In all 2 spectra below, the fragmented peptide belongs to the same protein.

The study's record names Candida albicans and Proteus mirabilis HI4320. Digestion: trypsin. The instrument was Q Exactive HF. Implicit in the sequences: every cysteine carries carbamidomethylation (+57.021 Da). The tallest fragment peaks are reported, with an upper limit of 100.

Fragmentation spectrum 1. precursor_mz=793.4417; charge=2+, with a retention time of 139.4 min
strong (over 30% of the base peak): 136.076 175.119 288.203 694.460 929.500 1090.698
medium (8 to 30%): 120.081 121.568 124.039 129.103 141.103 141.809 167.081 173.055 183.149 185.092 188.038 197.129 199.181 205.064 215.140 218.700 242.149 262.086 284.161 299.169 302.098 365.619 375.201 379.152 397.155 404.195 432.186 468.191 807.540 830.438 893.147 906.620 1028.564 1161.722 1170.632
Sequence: GM(ox)GYAPSVLPPVILR - almost certain
Marked peaks: 136.08 -> Imm-Y | 167.08 -> int PS-H2O | 175.12 -> y1 | 185.09 -> int PS | 197.13 -> int PV | 205.06 -> b2 | 262.09 -> b3 | 284.16 -> int PSV | 288.20 -> y2 | 432.19 -> b5-CH4SO | 694.46 -> y6 | 807.54 -> y7 | 906.62 -> y8 | 1090.70 -> y10 | 1161.72 -> y11

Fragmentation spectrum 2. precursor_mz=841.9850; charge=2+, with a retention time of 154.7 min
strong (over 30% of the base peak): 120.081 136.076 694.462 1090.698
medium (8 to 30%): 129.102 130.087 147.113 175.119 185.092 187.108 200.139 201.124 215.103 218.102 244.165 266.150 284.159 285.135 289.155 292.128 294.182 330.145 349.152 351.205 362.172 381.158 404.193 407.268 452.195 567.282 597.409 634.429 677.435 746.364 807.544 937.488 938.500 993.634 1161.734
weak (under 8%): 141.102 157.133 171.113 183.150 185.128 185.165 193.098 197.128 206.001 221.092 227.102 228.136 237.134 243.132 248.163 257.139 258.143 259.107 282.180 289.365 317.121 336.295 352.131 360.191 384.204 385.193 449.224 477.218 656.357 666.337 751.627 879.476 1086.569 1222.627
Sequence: IGMGYAPSVLPPVILR - almost certain
Marked peaks: 136.08 -> Imm-Y | 171.11 -> b2 | 175.12 -> y1 | 266.15 -> int PSV-H2O | 284.16 -> int PSV | 292.13 -> int GYA | 294.18 -> int PPV | 352.13 -> int MGY | 407.27 -> int VLPP | 597.41 -> y5 | 677.44 -> y6-NH3 | 694.46 -> y6 | 807.54 -> y7 | 993.63 -> y9 | 1086.57 -> b11 | 1090.70 -> y10 | 1161.73 -> y11

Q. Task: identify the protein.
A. Glycine dehydrogenase (decarboxylating) (gcvP, B4F0N7, Proteus mirabilis).

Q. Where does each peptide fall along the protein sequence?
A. IGMGYAPSVLPPVILR (85-100), GMGYAPSVLPPVILR (86-100).

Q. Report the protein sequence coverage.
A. They cover 16 of 958 residues (2%).